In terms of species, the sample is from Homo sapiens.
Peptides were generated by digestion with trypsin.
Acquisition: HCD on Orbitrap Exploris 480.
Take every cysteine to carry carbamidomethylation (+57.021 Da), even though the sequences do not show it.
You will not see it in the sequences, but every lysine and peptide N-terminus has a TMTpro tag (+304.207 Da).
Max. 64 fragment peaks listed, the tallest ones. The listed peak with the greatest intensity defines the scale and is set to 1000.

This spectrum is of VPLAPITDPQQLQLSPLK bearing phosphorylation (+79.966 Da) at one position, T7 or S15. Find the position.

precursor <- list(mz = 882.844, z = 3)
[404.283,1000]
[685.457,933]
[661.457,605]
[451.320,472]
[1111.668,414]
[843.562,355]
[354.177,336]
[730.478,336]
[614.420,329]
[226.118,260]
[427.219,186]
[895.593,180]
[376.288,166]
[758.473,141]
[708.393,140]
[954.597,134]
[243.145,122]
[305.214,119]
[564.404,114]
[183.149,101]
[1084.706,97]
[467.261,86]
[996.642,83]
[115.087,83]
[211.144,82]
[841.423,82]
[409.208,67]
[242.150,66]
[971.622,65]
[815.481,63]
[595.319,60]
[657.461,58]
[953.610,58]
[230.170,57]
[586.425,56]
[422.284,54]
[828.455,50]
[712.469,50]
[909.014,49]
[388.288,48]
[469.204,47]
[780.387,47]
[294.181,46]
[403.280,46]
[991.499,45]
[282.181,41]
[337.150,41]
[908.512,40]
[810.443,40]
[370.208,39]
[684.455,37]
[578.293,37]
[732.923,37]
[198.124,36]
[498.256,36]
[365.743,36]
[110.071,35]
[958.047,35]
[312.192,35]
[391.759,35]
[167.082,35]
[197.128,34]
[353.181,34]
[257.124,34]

The observation of y4 at 828.455, b7 at 996.642 and b8 at 1111.668 is consistent with S15 and inconsistent with T7. The modification sits at S15, so the peptide is VPLAPITDPQQLQLS[Phospho]PLK.

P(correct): 99%
Ions assigned: b1 404.283; b4 685.457; y3 661.457; y1 451.320; b8 1111.668; y5-H3PO4 843.562; internal-PQQ 354.177; y4-H3PO4 730.478; b3 614.420; internal-PQ 226.118; internal-PITD 427.219; b6 895.593; a1 376.288; intact tag 305.214; y2 564.404; internal-PL-CO 183.149; y7-H3PO4 1084.706; internal-PQQL 467.261; b7 996.642; internal-PL 211.144; internal-QL 242.150; y6-H3PO4 971.622; internal-PQQLQ 595.319; a4 657.461; a3 586.425; y5-H3PO4^2 422.284; y4 828.455; internal-DPQQ 469.204; internal-PIT-H2O 294.181; internal-PLA 282.181; y4-H2O 810.443; internal-QQL 370.208; internal-PQ-CO 198.124; y4-H3PO4^2 365.743; internal-PIT 312.192; internal-QQ 257.124